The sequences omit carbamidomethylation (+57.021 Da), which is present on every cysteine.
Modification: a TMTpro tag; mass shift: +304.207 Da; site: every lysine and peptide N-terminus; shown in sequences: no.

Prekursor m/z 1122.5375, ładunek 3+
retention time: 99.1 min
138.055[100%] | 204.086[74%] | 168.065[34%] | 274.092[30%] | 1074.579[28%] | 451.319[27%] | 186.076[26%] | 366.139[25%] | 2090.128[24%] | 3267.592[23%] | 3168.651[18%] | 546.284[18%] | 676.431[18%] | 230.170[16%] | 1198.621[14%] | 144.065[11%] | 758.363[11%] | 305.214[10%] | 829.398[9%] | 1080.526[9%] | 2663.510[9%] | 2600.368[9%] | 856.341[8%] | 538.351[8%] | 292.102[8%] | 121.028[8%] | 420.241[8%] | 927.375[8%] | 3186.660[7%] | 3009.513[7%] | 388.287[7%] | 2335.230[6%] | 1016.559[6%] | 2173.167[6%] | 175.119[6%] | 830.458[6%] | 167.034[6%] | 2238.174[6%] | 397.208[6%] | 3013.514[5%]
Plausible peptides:
1. DGS(+79.97)PDAPAT(+79.97)PEKEEVPFSEYK: 90%
Explained intensity: 26%
Backbone bonds with an ion: 7 of 20
Source protein: Microtubule-associated protein 2 (Map2, P15146)
Position in protein: 1351-1371
Species: Rattus norvegicus
Measured neutral mass: 3364.591 Da
Residues the ladder does not order: G2-D5, P7-T9, P10-V15, P16-F17, S18-Y20
Peak annotations:
1074.579: y6
451.319: y1
2090.128: y12
546.284: b3-H3PO4
758.363: b5-H3PO4
305.214: intact tag
829.398: b6-H3PO4
856.341: b5
420.241: b1
927.375: b6
1016.559: internal-PEKEEV
2173.167: y13-H3PO4
830.458: y4

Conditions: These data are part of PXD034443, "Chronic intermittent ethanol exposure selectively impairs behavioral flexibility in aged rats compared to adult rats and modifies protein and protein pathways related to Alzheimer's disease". Sample species: Rattus norvegicus. The sample: material: hippocampus; time: aged (70 weeks old at start); extract: phosphopeptide enrichment; tmt mix: ethanol gavage and water gavage rats; fraction: 4. Enzyme: trypsin. Acquired on Q Exactive HF.